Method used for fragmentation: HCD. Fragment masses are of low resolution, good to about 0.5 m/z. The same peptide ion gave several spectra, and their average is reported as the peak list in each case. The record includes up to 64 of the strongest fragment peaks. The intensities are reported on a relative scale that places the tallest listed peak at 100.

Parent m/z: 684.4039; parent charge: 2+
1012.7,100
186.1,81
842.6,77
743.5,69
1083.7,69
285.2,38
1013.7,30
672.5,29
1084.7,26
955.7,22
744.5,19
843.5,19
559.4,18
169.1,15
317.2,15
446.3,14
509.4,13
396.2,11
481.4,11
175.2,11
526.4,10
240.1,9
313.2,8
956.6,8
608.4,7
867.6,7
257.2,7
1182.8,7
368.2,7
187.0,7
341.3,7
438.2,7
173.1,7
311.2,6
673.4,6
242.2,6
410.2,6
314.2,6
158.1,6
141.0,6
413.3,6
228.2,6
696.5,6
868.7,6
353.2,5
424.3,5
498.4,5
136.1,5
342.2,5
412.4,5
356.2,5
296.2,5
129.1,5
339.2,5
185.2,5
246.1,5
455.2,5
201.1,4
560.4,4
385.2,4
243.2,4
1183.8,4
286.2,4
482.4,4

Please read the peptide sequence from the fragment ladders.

The precursor has m/z 684.4039 and charge 2+, which gives a neutral mass of 1366.793 Da.

y-ion ladder, read starting at the C-terminus, from H2O plus a proton (19.018):
y1 175.2: +156.2 = R
y2 246.1: +70.9 = A
y3 317.2: +71.1 = A
y4 446.3: +129.1 = E
y5 559.4: +113.1 = L/I
y6 672.5: +113.1 = L/I
y7 743.5: +71.0 = A
y8 842.6: +99.1 = V
y9 955.7: +113.1 = L/I
y10 1012.7: +57.0 = G
y11 1083.7: +71.0 = A
y12 1182.8: +99.1 = V
Delta mass, final y ion to intact peptide (MH+): 185.0 = tentatively A + N, or G + K/Q, order unknown

Start at 1.007 (a proton) and follow the b series from the N-terminus:
b2 186.1: +185.1 = tentatively A + N, or G + K/Q, order unknown
b3 285.2: +99.1 = V
b4 356.2: +71.0 = A
b5 413.3: +57.1 = G
b6 526.4: +113.1 = L/I
b8 696.5: +170.1 = tentatively A + V, or G + L/I, order unknown

Partial sequence: (185.1 Da)VAGLVALLEAAR. Mass does not tell L from I, so L stands for either.

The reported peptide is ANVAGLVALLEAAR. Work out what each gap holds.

185.1: AN, 185.080 by calculation
Peptide mass: 1366.793 Da (calculated).

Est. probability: 99%
Peak assignments: 1012.7 [y10] | 186.1 [b2] | 842.6 [y8] | 743.5 [y7] | 1083.7 [y11] | 285.2 [b3] | 1013.7 [y10 isotope] | 672.5 [y6] | 1084.7 [y11 isotope] | 955.7 [y9] | 744.5 [y7 isotope] | 843.5 [y8 isotope] | 559.4 [y5] | 169.1 [b2-NH3] | 317.2 [y3] | 446.3 [y4] | 509.4 [b6-NH3] | 396.2 [b5-NH3] | 175.2 [y1] | 526.4 [b6] | 956.6 [y9 isotope] | 608.4 [b7-NH3] | 257.2 [a3] | 1182.8 [y12] | 673.4 [y6 isotope] | 413.3 [b5] | 228.2 [y2-H2O] | 696.5 [b8] | 498.4 [a6] | 356.2 [b4] | 339.2 [b4-NH3] | 246.1 [y2] | 560.4 [y5 isotope] | 385.2 [a5] | 1183.8 [y12 isotope]